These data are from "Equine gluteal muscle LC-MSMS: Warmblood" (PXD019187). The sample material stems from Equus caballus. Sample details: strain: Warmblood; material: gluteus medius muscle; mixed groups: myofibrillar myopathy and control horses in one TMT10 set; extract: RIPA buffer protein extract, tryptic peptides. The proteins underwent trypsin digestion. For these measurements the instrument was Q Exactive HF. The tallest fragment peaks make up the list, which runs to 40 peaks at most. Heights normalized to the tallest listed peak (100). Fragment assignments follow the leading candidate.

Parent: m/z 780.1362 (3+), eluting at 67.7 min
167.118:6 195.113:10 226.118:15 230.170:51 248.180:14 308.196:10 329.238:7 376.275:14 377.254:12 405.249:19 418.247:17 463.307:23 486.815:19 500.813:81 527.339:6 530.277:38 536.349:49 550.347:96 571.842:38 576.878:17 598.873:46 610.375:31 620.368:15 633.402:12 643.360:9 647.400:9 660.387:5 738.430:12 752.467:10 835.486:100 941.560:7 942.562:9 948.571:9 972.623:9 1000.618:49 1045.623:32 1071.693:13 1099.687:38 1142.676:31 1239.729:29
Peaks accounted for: y1+ +K(tmt) at 376.28, y2+ +S at 463.31, y3+ +F at 610.38, y4+ +Q at 738.43, y5+ +P at 835.49, y5++ at 418.25, y6+ +L at 948.57, y7+ +P at 1045.62, y8+ +P at 1142.68, y8++ at 571.84, y9+ +P at 1239.73, y9++ at 620.37, b3+ +(tmt)-GQD at 530.28, b4+ +I at 643.36, b5+ +K(tmt) at 1000.62, b5++ at 500.81, b6+ +V at 1099.69, b6++ at 550.35, b7++ +P at 598.87, b8++ +P at 647.40, b10++ +PL at 752.47, a5+ at 972.62, a6+ at 1071.69, int. PP-CO at 167.12, int. PP at 195.11, int. PQ at 226.12, int. PPL at 308.20, int. PPPL at 405.25, tag ion at 230.17
Suggested sequence: (tmt)-GQDIK(tmt)VPPPLPQFSK(tmt)
Chance of being right: 99%
PTMs: a TMT 6/10/11-plex tag on the N-terminus, a TMT 6/10/11-plex tag on K5 and a TMT 6/10/11-plex tag on K15
Formula: C101[13C]12H183N22[15N]3O27
Error: -6.9 ppm
Bond coverage: 12 of 14
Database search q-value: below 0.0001
Protein match: Creatine kinase S-type, mitochondrial (CKMT2, F6X8T2)
Protein positions: 552-566
Precursor neutral mass: 2337.387 Da
Order not fixed by the main ion series: G1-D3